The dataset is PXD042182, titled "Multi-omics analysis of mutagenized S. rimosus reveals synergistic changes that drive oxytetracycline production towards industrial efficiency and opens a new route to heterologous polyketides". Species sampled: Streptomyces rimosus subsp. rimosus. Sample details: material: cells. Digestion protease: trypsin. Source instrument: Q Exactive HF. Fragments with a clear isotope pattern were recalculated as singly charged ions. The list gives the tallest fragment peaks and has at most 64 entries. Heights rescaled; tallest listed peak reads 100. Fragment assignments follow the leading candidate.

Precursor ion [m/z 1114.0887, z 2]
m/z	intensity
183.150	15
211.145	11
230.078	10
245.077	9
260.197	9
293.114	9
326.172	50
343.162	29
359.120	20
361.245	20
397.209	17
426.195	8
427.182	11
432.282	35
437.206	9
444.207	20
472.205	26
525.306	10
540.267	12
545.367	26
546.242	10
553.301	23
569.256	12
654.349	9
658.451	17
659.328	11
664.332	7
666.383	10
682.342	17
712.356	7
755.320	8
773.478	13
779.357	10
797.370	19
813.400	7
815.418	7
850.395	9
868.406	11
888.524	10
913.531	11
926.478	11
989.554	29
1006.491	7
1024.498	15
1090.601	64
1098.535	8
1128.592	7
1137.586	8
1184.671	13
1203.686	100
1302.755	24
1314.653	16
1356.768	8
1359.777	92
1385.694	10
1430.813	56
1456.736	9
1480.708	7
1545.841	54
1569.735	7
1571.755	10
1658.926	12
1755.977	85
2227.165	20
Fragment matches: internal-PL-28 183.150 | internal-PL 211.145 | internal-GGD 230.078 | internal-DE 245.077 | y2 260.197 | internal-PLD 326.172 | b4 343.162 | internal-GGDE 359.120 | y3 361.245 | internal-PLDA 397.209 | y4 432.282 | a5 444.207 | b5 472.205 | y5 545.367 | internal-PLDAGV 553.301 | b6 569.256 | a7 654.349 | y6 658.451 | b7-18 664.332 | b7 682.342 | y7 773.478 | b8-18 779.357 | b8 797.370 | b9-18 850.395 | b9 868.406 | y9 989.554 | b11-18 1006.491 | b11 1024.498 | y10 1090.601 | b12 1137.586 | y11 1203.686 | y12 1302.755 | y13 1359.777 | y14 1430.813 | y15 1545.841 | b16 1569.735 | y16 1658.926 | y17 1755.977 | precursor 2227.165
Proposed peptide: LGGDEPLDAGVLTTDDIIATIK, probability 99%
Mass error: -0.1 ppm
Matched intensity: 81%
Protein match: DNA-directed RNA polymerase subunit beta (rpoB, A0ABY3Z409)
Residues: 308-329
Measured neutral mass: 2226.163 Da